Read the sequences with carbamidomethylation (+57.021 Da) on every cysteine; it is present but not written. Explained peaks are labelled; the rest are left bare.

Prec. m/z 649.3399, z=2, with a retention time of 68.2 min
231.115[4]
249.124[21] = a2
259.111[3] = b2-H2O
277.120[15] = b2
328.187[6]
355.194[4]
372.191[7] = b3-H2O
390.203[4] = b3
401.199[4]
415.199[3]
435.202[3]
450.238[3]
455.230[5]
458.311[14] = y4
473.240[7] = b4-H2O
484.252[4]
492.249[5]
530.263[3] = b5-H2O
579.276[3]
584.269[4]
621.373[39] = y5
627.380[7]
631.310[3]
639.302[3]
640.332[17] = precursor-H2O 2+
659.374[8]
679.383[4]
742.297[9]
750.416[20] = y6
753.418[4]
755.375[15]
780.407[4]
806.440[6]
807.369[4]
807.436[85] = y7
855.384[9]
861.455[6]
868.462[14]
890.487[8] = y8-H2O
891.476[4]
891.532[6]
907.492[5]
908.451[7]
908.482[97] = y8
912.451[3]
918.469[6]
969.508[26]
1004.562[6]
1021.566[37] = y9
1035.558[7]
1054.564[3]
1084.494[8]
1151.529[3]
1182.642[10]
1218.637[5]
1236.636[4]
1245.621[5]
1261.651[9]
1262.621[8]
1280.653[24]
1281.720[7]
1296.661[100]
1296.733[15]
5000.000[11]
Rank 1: EFLTGEYGLLR
P(correct): 0.99
Modified residues: none
Chemical formula: C60H92N14O18
Calculated monoisotopic mass: 1296.6714 Da
Mass error: -4.7 ppm
Share of listed intensity explained: 47%
Bond coverage: 6 of 10
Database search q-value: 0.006
Measured neutral mass: 1296.665 Da
Order taken from the database: E1-F2, G8-R11

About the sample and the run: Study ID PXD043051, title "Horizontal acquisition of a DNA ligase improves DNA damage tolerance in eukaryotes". Sample origin: Adineta vaga. Protease: trypsin. Mass spectrometer used: timsTOF Pro.